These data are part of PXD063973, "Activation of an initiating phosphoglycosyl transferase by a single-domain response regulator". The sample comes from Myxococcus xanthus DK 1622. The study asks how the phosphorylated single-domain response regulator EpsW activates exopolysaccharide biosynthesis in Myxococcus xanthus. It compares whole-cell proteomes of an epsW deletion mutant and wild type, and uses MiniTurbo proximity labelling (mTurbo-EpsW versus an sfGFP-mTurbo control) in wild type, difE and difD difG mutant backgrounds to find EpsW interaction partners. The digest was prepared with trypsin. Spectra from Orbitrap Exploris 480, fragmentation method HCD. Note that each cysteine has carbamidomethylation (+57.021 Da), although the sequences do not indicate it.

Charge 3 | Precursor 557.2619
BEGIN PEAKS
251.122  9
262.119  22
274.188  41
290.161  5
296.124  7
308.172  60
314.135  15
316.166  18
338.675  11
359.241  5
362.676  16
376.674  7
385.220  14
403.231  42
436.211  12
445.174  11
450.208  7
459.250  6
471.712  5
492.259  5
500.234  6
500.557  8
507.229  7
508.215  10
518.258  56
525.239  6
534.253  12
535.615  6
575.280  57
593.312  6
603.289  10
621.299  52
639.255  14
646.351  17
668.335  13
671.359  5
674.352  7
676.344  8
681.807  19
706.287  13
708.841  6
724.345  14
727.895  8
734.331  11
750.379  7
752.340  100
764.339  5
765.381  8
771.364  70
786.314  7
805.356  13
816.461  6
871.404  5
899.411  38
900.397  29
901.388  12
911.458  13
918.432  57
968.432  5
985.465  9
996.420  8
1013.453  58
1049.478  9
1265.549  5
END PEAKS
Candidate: IGHPSEMFN[Ammonia-loss]VGDEVR [fair]
Annotated peaks: 251.122 is y4-NH3++; 274.188 is y2; 290.161 is b3-H2O; 296.124 is internal-PSE-H2O; 308.172 is b3; 314.135 is internal-PSE; 376.674 is b7++; 385.220 is y3-H2O; 403.231 is y3; 445.174 is internal-PSEM; 450.208 is b8++; 492.259 is b5; 500.557 is y13+++; 518.258 is y4; 525.239 is y9++; 575.280 is y5; 603.289 is b6-H2O; 621.299 is b6; 674.352 is y6; 681.807 is y12++; 724.345 is a7; 734.331 is b7-H2O; 752.340 is b7; 771.364 is y7; 899.411 is b8; 918.432 is y8; 968.432 is a9; 996.420 is b9; 1049.478 is y9; 1265.549 is y11